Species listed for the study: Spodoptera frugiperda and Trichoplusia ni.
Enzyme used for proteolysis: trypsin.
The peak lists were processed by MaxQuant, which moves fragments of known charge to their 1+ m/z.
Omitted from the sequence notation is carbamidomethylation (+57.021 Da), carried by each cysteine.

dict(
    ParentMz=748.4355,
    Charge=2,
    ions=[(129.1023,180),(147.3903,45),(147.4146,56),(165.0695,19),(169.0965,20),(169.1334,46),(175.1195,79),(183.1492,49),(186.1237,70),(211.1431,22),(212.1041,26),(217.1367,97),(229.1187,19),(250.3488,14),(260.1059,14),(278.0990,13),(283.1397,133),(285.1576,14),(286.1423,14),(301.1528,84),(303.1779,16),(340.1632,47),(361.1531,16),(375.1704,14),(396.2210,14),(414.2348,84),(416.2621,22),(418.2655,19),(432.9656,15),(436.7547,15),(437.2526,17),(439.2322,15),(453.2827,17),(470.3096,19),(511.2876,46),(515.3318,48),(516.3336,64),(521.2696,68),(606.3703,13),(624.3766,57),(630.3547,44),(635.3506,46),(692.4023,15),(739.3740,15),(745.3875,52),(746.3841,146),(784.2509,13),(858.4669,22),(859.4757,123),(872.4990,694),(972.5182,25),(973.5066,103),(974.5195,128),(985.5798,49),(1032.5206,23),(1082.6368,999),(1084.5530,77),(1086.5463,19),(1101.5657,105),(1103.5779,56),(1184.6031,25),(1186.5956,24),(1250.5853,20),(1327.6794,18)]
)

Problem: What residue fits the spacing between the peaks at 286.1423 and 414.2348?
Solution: The match is lysine (K): gap 128.0925, residue mass 128.0950.

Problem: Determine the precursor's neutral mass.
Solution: 1494.856 Da, from (m/z − 1.00728) × 2.

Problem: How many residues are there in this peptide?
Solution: Residue count: 14.

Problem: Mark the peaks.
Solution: [(175.1195, "y1"), (470.3096, "y4"), (872.4990, "y8"), (436.7547, "y8 2+"), (985.5798, "y9"), (1082.6368, "y10"), (229.1187, "b2"), (286.1423, "b3"), (414.2348, "b4"), (511.2876, "b5"), (624.3766, "b6"), (453.2827, "y4-NH3"), (396.2210, "b4-H2O"), (183.1492, "int. PI-CO"), (186.1237, "int. GK"), (211.1431, "int. PI"), (301.1528, "int. N(deam)GK")]

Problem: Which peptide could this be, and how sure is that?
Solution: LN(deam)GKPIPGTFPVVR
Match confidence: 0.98

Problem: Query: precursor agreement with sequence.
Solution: Theory gives m/z 748.4352; the error is then +0.4 ppm.

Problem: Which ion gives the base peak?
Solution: The ion y10 gives the peak at m/z 1082.6368; it corresponds to the last 10 residues (PIPGTFPVVR), charge 1+.

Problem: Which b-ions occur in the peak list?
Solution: b2, b3, b4, b5 and b6.

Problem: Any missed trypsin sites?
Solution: There are none.